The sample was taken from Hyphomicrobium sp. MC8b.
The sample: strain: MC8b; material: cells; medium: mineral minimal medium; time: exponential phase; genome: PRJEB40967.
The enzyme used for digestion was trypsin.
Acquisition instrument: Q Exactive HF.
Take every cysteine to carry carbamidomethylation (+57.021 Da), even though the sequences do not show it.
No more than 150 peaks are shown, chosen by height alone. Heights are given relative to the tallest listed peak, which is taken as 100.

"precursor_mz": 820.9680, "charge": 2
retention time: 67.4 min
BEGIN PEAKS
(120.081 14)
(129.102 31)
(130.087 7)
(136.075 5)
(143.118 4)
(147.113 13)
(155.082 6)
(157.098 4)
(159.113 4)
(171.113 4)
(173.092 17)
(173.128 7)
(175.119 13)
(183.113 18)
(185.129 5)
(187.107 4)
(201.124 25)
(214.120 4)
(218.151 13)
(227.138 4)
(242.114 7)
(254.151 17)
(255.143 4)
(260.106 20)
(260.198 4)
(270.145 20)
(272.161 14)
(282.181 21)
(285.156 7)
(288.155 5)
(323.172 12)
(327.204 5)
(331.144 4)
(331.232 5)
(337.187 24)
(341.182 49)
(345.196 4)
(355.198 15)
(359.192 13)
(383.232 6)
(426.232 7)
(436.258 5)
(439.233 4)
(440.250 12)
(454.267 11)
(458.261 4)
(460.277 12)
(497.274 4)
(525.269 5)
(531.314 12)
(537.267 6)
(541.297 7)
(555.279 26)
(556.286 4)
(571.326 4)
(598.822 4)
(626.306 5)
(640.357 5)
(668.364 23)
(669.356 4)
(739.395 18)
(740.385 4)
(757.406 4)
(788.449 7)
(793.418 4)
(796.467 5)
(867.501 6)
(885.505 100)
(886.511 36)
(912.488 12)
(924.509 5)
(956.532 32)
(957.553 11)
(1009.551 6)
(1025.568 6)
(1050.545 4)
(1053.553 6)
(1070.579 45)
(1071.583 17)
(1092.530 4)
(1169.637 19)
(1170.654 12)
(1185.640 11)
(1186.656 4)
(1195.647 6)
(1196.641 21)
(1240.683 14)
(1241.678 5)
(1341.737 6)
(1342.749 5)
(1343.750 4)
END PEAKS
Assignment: ISVTAVNAPGSLAEIAK
Reliability: secure
Next best: none close
PTMs: none
Precursor mass error: +4.2 ppm
Backbone bonds with an ion: 13 of 16
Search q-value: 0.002
Stretches of unproven order: I1-S2, G10-L12
Annotation: y1 147.11, y2 218.15, y3 331.23, y4 460.28, y5 531.31, y8 788.45, y9 885.51, y10 956.53, y11 1070.58, y12 1169.64, y13 1240.68, y14 1341.74, b2 201.12, y1-H2O 129.10, y1-NH3 130.09, y9-H2O 867.50, y11-NH3 1053.55, b2-H2O 183.11, b3-H2O 282.18, b4-H2O 383.23, b5-H2O 454.27, b7-NH3 668.36, b8-NH3 739.40, a2 173.13, AV-CO internal 143.12, PG internal 155.08, SV-CO internal 159.11, AV internal 171.11, TA internal 173.09, LA internal 185.13, SV internal 187.11, VN internal 214.12, PGS internal 242.11, VTA-H2O internal 254.15, SVT-H2O internal 270.15, VTA internal 272.16, AVN internal 285.16, SVT internal 288.16, PGSL internal 355.20, SVTA internal 359.19, PGSLA internal 426.23, PGSLAE internal 555.28, PGSLAE internal M+1 556.29, y9 M+1 886.51, y11 M+1 1071.58, y13 M+1 1241.68, y14 M+1 1342.75, y14 M+2 1343.75